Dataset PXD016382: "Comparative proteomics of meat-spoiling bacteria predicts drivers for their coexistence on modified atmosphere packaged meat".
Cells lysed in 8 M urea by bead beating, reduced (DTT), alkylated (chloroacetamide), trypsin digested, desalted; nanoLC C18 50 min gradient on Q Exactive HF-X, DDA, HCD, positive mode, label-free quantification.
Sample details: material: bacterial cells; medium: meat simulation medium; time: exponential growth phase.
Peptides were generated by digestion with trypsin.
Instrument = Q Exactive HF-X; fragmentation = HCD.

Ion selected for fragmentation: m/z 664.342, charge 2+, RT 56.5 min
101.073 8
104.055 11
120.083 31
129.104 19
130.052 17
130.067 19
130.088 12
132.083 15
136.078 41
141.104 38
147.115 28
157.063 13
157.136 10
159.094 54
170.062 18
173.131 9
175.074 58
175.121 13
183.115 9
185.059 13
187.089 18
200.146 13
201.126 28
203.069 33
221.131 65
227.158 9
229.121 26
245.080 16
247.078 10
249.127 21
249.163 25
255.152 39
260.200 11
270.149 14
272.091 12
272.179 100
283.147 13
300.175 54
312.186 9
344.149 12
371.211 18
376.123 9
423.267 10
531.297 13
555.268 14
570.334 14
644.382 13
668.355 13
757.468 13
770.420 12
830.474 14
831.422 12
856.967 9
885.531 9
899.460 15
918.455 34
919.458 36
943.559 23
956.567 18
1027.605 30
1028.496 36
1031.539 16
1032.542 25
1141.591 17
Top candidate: WLEEAEFYLK (secure, 99%)
Chemical formula: C65H90N12O18; Calculated mass: 1326.6496 Da; Share of listed intensity explained: 33%; Protein: Alanine racemase (alr, A0AAW9JZ65); Position in protein: 111-120; Protein's organism: Carnobacterium maltaromaticum; Observed mass: 1326.669 Da
Peak labels: 272.179 a2; 159.094 W immonium; 300.175 b2; 136.078 Y immonium; 1028.496 y8; 120.083 F immonium; 147.115 y1; 129.104 y1-H2O; 1141.591 y9; 899.460 y7; 570.334 y4; 770.420 y6; 130.088 y1-NH3; 260.200 y2; 423.267 y3
Likely also present: LWAAQLINAAQK, charge 2, m/z 663.89; its peaks: 371.211 b3; 531.297 y5; 644.382 y6; 757.468 y7; 885.531 y8; 956.567 y9; 1027.605 y10